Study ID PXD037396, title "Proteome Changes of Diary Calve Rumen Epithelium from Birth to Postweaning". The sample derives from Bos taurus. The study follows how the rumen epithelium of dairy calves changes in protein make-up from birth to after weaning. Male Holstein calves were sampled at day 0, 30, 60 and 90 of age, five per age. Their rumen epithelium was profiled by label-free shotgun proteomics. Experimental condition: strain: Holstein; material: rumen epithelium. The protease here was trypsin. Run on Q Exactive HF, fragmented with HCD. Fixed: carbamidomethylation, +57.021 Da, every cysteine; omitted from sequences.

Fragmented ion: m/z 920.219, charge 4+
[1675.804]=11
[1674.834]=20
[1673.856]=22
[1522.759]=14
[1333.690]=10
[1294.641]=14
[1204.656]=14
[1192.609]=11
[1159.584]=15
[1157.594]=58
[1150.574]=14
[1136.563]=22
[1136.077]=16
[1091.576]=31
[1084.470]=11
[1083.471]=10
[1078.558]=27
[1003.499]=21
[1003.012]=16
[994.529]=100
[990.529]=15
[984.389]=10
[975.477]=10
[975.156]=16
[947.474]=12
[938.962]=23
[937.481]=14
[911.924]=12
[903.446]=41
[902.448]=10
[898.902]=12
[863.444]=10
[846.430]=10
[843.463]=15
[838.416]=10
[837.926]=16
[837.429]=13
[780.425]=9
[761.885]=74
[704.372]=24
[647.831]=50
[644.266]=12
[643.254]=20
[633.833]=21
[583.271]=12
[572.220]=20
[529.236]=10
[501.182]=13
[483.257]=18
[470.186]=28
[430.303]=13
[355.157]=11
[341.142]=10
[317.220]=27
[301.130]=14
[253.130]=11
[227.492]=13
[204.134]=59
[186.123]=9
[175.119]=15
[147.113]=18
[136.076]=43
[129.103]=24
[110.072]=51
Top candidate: GRPQEVLVDYHIDPADAKPDQEITFSYYLIGK, 99%
Theoretical neutral mass: 3676.8413 Da | Termini: one end was not made by the enzyme
Annotation:
[1675.804]=11 y29-NH3++
[1674.834]=20 unknown
[1673.856]=22 y14
[1522.759]=14 b13
[1333.690]=10 y11
[1294.641]=14 b11
[1204.656]=14 y10
[1192.609]=11 y21++
[1159.584]=15 unknown
[1157.594]=58 b10
[1150.574]=14 unknown
[1136.563]=22 unknown
[1136.077]=16 y20++
[1091.576]=31 y9
[1084.470]=11 unknown
[1083.471]=10 unknown
[1078.558]=27 y19++
[1003.499]=21 unknown
[1003.012]=16 b18++
[994.529]=100 b9
[990.529]=15 y8
[984.389]=10 unknown
[975.477]=10 unknown
[975.156]=16 unknown
[947.474]=12 unknown
[938.962]=23 b17++
[937.481]=14 unknown
[911.924]=12 unknown
[903.446]=41 b16++
[902.448]=10 unknown
[898.902]=12 unknown
[863.444]=10 unknown
[846.430]=10 unknown
[843.463]=15 y7
[838.416]=10 unknown
[837.926]=16 y14++ M+1
[837.429]=13 y14++
[780.425]=9 b7
[761.885]=74 b13++
[704.372]=24 b12++
[647.831]=50 b11++
[644.266]=12 unknown
[643.254]=20 unknown
[633.833]=21 unknown
[583.271]=12 internal PDQEI
[572.220]=20 unknown
[529.236]=10 unknown
[501.182]=13 unknown
[483.257]=18 internal PADAK
[470.186]=28 internal PDQE
[430.303]=13 y4
[355.157]=11 unknown
[341.142]=10 unknown
[317.220]=27 y3
[301.130]=14 internal YH
[253.130]=11 unknown
[227.492]=13 unknown
[204.134]=59 y2
[186.123]=9 y2-H2O
[175.119]=15 unknown
[147.113]=18 y1
[136.076]=43 immonium Y
[129.103]=24 y1-H2O
[110.072]=51 immonium H